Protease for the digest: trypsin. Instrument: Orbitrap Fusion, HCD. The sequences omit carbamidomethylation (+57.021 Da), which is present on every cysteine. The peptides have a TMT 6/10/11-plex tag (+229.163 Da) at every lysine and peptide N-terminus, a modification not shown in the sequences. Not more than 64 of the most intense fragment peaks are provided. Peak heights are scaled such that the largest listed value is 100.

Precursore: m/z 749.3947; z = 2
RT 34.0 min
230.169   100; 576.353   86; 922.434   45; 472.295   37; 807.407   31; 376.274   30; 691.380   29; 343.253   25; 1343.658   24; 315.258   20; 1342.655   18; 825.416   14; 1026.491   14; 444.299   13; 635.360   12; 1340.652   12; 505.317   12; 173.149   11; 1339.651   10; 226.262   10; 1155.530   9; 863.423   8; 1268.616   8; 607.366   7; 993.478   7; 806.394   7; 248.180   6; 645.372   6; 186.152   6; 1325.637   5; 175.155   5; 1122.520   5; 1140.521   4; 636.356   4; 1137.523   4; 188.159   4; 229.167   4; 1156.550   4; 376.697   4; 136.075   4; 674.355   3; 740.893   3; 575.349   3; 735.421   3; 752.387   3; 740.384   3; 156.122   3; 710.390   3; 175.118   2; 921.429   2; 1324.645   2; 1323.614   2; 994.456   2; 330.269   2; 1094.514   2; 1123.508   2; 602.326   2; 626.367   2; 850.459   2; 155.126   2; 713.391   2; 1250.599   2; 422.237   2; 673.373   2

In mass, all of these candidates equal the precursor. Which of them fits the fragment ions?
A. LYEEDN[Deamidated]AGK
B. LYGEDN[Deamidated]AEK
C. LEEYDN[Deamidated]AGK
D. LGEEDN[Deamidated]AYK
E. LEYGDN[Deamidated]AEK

Which one? E, LEYGDN[Deamidated]AEK. b and y ions with a match: 7 for A, 11 for B, 7 for C, 4 for D and 14 for E.

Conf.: high, 99%
Ion assignments: 376.274 -> y1, 505.317 -> y2, 576.353 -> y3, 691.380 -> y4, 863.423 -> y6, 1026.491 -> y7, 1155.530 -> y8, 343.253 -> b1, 472.295 -> b2, 635.360 -> b3, 807.407 -> b5, 922.434 -> b6, 993.478 -> b7, 1122.520 -> b8, 673.373 -> y4-H2O, 674.355 -> y4-NH3, 1137.523 -> y8-H2O, 315.258 -> a1, 444.299 -> a2, 607.366 -> a3, 1094.514 -> a8, 740.384 -> prec-H2O++, 136.075 -> imm. Y, 230.169 -> cleaved tag